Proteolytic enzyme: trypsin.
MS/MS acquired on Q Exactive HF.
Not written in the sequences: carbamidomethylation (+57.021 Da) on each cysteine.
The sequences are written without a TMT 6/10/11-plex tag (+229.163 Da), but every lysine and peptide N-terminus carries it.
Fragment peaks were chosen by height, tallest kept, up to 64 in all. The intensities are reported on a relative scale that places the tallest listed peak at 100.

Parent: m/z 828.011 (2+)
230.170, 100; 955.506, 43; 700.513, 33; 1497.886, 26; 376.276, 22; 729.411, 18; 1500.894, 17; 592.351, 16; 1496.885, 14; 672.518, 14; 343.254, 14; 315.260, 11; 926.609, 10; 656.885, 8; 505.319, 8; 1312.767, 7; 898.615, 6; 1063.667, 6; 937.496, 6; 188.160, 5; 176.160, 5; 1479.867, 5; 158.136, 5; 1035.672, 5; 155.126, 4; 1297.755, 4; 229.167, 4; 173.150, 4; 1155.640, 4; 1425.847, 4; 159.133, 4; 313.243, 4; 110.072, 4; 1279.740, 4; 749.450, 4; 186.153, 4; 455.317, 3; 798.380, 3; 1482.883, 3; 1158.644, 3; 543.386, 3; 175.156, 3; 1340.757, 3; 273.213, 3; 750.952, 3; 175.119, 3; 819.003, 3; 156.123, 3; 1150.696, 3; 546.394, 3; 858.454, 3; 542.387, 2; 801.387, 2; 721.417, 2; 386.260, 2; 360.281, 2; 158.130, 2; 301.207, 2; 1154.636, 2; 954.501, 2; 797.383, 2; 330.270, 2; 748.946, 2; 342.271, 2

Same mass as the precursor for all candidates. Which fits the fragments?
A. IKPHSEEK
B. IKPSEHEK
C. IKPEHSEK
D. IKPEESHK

C (IKPEHSEK). Totals of matched b and y ions: 10 for A, 10 for B, 14 for C and 10 for D.

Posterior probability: 99%
Ion assignments: 110.072 (imm. H), 230.170 (whole tag), 315.260 (a1), 343.254 (b1), 376.276 (y1), 455.317 (internal KP), 505.319 (y2), 592.351 (y3), 656.885 (y7 2+), 672.518 (a2), 700.513 (b2), 721.417 (internal KPEH), 729.411 (y4), 819.003 (prec-H2O 2+), 858.454 (y5), 898.615 (a4), 926.609 (b4), 937.496 (y6-H2O), 955.506 (y6), 1035.672 (a5), 1063.667 (b5), 1150.696 (b6), 1279.740 (b7), 1312.767 (y7)